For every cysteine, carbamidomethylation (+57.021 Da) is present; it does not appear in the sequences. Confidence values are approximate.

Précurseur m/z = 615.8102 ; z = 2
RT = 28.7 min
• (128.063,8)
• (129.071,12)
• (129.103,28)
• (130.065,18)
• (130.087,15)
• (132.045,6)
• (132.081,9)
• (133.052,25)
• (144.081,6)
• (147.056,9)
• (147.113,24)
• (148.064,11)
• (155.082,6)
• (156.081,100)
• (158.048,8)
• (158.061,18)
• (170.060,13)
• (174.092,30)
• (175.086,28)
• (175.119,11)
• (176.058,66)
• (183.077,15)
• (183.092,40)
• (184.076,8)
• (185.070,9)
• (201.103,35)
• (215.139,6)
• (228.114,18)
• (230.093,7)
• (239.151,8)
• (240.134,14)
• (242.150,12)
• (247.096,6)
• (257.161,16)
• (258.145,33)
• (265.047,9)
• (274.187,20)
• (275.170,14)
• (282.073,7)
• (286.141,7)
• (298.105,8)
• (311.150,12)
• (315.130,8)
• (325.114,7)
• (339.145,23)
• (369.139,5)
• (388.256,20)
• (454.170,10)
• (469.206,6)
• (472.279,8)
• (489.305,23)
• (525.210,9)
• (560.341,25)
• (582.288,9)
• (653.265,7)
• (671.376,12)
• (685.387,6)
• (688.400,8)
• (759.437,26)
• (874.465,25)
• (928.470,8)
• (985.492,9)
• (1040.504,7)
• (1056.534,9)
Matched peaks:
- 147.113: y1 +K
- 275.170: y2 +Q
- 388.256: y3 +L
- 489.305: y4 +T
- 560.341: y5 +A
- 688.400: y6 +Q
- 759.437: y7 +A
- 874.465: y8 +D
- 129.103: y1-18
- 130.087: y1-17
- 257.161: y2-18
- 258.145: y2-17
- 472.279: y4-17
- 671.376: y6-17
- 985.492: y9-17
- 339.145: b2-18
- 454.170: b3-18
- 525.210: b4-18
- 653.265: b5-18
- 201.103: a1
- 315.130: int(QDA)
Candidate sequences: {"(ac)-WQDAQATLQK": "99%"}
Mods: acetylation on the N-terminus
Formula: C54H83N15O18
Error: +1.5 ppm
Cleavages seen: 8 of 9
Species: Homo sapiens
Precursor neutral mass: 1229.606 Da

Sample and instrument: The sample was prepared from Homo sapiens. Cleaved with trypsin. How were the ions fragmented? By HCD.